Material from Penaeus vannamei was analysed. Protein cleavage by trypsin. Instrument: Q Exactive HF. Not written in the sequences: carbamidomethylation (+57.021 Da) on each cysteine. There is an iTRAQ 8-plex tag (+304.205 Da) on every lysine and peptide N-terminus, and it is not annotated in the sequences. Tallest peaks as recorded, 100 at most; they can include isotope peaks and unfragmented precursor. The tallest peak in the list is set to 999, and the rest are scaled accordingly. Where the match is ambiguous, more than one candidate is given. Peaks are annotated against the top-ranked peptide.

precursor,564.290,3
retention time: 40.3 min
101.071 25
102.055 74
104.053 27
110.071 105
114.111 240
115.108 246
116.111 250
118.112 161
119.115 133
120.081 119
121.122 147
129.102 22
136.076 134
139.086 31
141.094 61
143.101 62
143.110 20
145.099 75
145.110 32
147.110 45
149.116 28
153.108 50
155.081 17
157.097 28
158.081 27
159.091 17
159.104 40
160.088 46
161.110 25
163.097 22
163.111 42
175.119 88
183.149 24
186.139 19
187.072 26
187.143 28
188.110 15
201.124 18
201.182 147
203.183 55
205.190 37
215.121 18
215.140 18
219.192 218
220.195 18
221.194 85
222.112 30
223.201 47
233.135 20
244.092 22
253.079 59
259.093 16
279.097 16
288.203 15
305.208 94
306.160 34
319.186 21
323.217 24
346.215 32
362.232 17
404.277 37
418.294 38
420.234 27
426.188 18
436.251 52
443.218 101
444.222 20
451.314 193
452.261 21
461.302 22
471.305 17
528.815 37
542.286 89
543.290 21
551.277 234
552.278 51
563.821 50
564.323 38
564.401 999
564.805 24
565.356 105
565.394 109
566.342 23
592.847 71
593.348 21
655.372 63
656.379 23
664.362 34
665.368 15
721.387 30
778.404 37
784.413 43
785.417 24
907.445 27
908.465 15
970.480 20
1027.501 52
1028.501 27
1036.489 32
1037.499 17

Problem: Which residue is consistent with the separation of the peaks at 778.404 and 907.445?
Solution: Observed difference: 129.041. Matching residue: glutamate (E). Residue mass: 129.043.

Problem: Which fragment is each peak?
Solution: 175.119 [y1]; 306.160 [y2]; 443.218 [y3]; 222.112 [y3²⁺]; 542.286 [y4]; 655.372 [y5]; 784.413 [y6]; 970.480 [y8]; 1027.501 [y9]; 436.251 [b1]; 551.277 [b2]; 664.362 [b3]; 721.387 [b4]; 778.404 [b5]; 907.445 [b6]; 1036.489 [b7]; 426.188 [y3-NH3]; 244.092 [internal GGE]; 102.055 [imm. E]; 104.053 [imm. M]; 110.071 [imm. H]; 114.111 [tag reporter]; 115.108 [tag reporter]; 116.111 [tag reporter]; 118.112 [tag reporter]; 119.115 [tag reporter]; 121.122 [tag reporter]; 444.222 [y3 13C]; 543.290 [y4 13C]; 552.278 [b2 13C]; 656.379 [y5 13C]; 665.368 [b3 13C]; 785.417 [y6 13C]; 1028.501 [y9 13C]; 1037.499 [b7 13C]

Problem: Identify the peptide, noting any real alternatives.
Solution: MDIGGEELVHMR
Posterior probability: 99%
Could also be: -

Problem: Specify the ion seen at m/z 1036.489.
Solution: m/z 1036.489 is labelled b7, which refers to the first 7 residues (MDIGGEE), charge 1+.

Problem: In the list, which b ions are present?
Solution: b1, b2, b3, b4, b5, b6 and b7.